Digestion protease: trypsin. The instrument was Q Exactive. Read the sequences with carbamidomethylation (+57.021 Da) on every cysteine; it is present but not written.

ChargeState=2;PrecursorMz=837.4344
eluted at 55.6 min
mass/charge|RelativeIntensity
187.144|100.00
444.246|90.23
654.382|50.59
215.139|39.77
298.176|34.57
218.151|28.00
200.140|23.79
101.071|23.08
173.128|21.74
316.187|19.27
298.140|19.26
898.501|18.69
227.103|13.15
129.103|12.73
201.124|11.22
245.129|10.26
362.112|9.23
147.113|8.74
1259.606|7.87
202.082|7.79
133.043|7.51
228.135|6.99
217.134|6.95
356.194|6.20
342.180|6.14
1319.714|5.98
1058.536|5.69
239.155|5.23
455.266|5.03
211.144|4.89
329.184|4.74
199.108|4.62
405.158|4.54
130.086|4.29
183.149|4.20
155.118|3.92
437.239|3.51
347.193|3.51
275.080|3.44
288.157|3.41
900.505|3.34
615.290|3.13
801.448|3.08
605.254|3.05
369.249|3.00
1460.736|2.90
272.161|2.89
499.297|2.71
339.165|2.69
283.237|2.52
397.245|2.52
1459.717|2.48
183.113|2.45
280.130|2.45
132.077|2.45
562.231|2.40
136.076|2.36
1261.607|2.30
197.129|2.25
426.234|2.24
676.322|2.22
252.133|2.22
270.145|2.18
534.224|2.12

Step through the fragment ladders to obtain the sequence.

Precursor m/z = 837.4344, charge = 2+, neutral mass = 1672.854 Da.

y ladder from the C-terminus, baseline water + proton = 19.018:
y1 147.113: +128.095 = K
y2 218.151: +71.038 = A
y3 347.193: +129.042 = E
y4 444.246: +97.053 = P
y6 654.382: +210.136 = possibly L/I + P
y7 801.448: +147.066 = F
y8 898.501: +97.053 = P
y9 1058.536: +160.035 = C(+57.02)
y11 1259.606: +201.070 = possibly N + S
y13 1459.717: +200.111 = possibly L/I + S, or T + V
Delta (MH+ - last y): 214.14 = possibly L/I + T

b series, read from the N-terminus, beginning at a proton (1.007):
b2 215.139: +214.132 = possibly L/I + T
b3 316.187: +101.048 = T

From b 316.187, y 1259.606 and the neutral mass: 99.08 = V

These steps get as far as <214.132>TV<201.070>CPF<210.136>PEAK, leaving the gaps open.

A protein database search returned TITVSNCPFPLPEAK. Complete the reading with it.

TI accounts for the 214.132 gap (calc. 214.132).
SN accounts for the 201.070 gap (calc. 201.075).
PL accounts for the 210.136 gap (calc. 210.137).
Whole peptide: calculated 1672.849 Da, measured 1672.854.

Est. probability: 99%
Assigned peaks:
- 129.103: y1-H2O
- 130.086: y1-NH3
- 133.043: immonium C(cam)
- 147.113: y1
- 183.149: internal PL-CO
- 187.144: a2
- 197.129: b2-H2O
- 199.108: internal PE-CO
- 200.140: y2-H2O
- 201.124: y2-NH3
- 202.082: internal SN
- 211.144: internal PL
- 215.139: b2
- 217.134: internal PF-CO
- 218.151: y2
- 227.103: internal PE
- 245.129: internal PF
- 270.145: internal TVS-H2O
- 275.080: internal NC
- 280.130: internal PEA-H2O
- 288.157: internal TVS
- 298.140: internal PEA
- 298.176: b3-H2O
- 316.187: b3
- 329.184: y3-H2O
- 342.180: internal PFP
- 347.193: y3
- 362.112: internal SNC
- 397.245: b4-H2O
- 405.158: internal CPF
- 426.234: y4-H2O
- 437.239: internal PLPE
- 444.246: y4
- 455.266: internal PFPL
- 654.382: y6
- 801.448: y7
- 898.501: y8
- 1058.536: y9
- 1259.606: y11
- 1459.717: y13